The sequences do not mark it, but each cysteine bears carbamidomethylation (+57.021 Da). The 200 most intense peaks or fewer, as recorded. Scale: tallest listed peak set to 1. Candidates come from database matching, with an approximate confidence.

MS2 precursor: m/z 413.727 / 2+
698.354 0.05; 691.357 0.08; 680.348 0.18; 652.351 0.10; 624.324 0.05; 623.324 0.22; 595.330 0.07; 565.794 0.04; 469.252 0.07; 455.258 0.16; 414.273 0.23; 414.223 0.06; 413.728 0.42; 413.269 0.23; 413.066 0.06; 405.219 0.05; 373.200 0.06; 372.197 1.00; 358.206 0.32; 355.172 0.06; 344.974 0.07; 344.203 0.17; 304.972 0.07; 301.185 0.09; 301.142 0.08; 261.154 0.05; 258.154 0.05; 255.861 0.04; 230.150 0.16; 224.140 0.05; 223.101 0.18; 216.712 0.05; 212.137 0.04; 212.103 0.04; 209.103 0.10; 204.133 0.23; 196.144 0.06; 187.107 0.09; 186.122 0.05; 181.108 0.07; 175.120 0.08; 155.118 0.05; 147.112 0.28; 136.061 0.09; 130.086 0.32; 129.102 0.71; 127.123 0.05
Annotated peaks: 129.10 [y1-H2O]; 130.09 [y1-NH3]; 147.11 [y1]; 186.12 [y2-H2O]; 187.11 [y2-NH3]; 204.13 [y2]; 212.10 [internal NP]; 258.15 [b2]; 261.15 [y3]; 344.20 [a3]; 355.17 [b3-NH3]; 358.21 [y4]; 372.20 [b3]; 373.20 [b3 M+1]; 405.22 [precursor-NH3²⁺]; 413.73 [precursor²⁺]; 455.26 [y5]; 469.25 [b4]; 595.33 [a6]; 623.32 [b6]; 624.32 [b6 M+1]; 652.35 [a7]; 680.35 [b7]
Suggested sequence: RTNPPGGK (99%)
Modified residues: none
Elemental formula: C34H59N13O11
Theoretical neutral mass: 825.4457 Da
Matched intensity: 70%
Bond coverage: 6 of 7
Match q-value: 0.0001
Stretches of unproven order: R1-T2

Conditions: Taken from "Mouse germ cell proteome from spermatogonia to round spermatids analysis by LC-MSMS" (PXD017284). The analysed material came from Mus musculus. Sample conditions: material: male germ cells; fraction: fraction 2. Protease for the digest: trypsin. The spectra come from Q Exactive HF, and fragmentation was by HCD.